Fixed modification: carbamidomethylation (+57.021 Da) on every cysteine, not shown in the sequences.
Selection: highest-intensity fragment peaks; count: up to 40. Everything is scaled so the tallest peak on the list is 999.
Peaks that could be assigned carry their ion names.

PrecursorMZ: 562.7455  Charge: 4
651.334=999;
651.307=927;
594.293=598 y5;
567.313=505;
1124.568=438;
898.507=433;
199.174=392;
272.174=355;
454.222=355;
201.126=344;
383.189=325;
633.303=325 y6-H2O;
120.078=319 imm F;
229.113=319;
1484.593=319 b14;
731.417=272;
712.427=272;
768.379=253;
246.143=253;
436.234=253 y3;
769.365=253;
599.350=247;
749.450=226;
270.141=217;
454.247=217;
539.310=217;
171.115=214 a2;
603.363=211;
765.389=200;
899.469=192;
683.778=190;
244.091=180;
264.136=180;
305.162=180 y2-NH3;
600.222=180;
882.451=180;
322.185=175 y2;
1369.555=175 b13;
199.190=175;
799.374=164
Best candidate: TPDGTENGDFLALDLGGTNFR + a calcium ion in place of two protons (+37.947 Da) (site open)
Estimated probability: 40%
Measured neutral mass: 2246.953 Da

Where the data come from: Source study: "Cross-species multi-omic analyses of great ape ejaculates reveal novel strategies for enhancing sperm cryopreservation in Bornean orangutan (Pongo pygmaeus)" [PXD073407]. The study covers Pan troglodytes and Pongo pygmaeus. Sample details: material: sperm cells. Enzyme: trypsin. Spectra were acquired on Orbitrap Fusion.